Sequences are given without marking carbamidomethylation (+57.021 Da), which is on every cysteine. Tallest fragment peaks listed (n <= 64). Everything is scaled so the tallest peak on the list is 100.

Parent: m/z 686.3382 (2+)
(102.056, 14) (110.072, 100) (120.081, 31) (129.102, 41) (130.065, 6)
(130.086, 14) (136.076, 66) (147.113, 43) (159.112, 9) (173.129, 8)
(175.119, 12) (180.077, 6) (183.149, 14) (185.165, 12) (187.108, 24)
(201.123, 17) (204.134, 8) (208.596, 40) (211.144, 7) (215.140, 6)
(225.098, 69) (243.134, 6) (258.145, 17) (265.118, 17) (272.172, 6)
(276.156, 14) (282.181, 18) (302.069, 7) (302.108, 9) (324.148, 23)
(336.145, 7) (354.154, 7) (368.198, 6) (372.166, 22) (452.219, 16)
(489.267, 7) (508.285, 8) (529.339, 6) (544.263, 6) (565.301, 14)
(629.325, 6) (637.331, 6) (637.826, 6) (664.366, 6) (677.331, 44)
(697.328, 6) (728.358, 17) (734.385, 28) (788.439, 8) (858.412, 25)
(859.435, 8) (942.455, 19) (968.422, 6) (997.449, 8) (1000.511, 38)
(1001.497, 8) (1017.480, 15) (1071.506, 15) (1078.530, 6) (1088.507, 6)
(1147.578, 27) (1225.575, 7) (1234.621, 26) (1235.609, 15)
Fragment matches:
147.113: y1
276.156: y2
489.267: y4
788.439: y6
1000.511: y8
1147.578: y9
1234.621: y10
225.098: b2
372.166: b3
697.328: b6
997.449: b8
1225.575: b10
129.102: y1-H2O
130.086: y1-NH3
258.145: y2-H2O
354.154: b3-H2O
677.331: prec-H2O^2
102.056: immonium E
110.072: immonium H
120.081: immonium F
Best hit: HSFPDLWNVEK (0.99)
PTMs: none
Chemical formula: C64H90N16O18
Error: -0.0 ppm
Backbone bonds with an ion: 9 of 10

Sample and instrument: Organism of origin: Arabidopsis thaliana. The sample: strain: Columbia-0; genotype: wild type. The protein sample was treated with trypsin for digestion. MS instrument: Q Exactive HF | fragmentation: HCD.